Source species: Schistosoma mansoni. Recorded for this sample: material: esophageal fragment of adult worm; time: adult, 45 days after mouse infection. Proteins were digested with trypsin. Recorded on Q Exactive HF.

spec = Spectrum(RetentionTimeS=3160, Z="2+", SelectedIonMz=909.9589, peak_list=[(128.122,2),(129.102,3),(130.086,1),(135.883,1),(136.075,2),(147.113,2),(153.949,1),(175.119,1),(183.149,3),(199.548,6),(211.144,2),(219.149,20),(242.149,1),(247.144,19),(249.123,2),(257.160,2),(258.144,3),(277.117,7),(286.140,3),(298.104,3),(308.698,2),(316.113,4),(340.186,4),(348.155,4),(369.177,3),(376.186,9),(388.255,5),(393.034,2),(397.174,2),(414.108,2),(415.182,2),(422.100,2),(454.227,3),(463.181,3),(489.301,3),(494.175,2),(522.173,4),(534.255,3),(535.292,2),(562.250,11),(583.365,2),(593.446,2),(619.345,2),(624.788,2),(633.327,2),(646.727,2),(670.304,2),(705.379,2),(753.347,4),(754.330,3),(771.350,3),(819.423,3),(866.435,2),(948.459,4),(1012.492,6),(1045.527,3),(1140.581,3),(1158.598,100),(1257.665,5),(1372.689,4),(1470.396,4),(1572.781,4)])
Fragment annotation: 147.11 [y1] | 388.26 [y3] | 489.30 [y4] | 705.38 [y6] | 819.42 [y7] | 948.46 [y8] | 1158.60 [y10] | 1257.67 [y11] | 1372.69 [y12] | 1572.78 [y14] | 247.14 [b2] | 376.19 [b3] | 562.25 [b5] | 129.10 [y1-18] | 130.09 [y1-17] | 257.16 [y2-18] | 258.14 [y2-17] | 1140.58 [y10-18] | 219.15 [a2] | 534.26 [a5] | 183.15 [int. PL-28] | 211.14 [int. PL] | 242.15 [int. IQ] | 249.12 [int. FE-28] | 277.12 [int. FE] | 286.14 [int. ADV] | 298.10 [int. EAD-18] | 316.11 [int. EAD] | 340.19 [int. PLE] | 348.16 [int. FEA] | 415.18 [int. EADV] | 454.23 [int. PLEN] | 463.18 [int. FEAD] | 670.30 [int. PLENSE]
Interpretation: VFEADVPLENSETIQK, 0.99
PTMs: none
Theoretical neutral mass: 1817.9047 Da
Matched intensity: 78%
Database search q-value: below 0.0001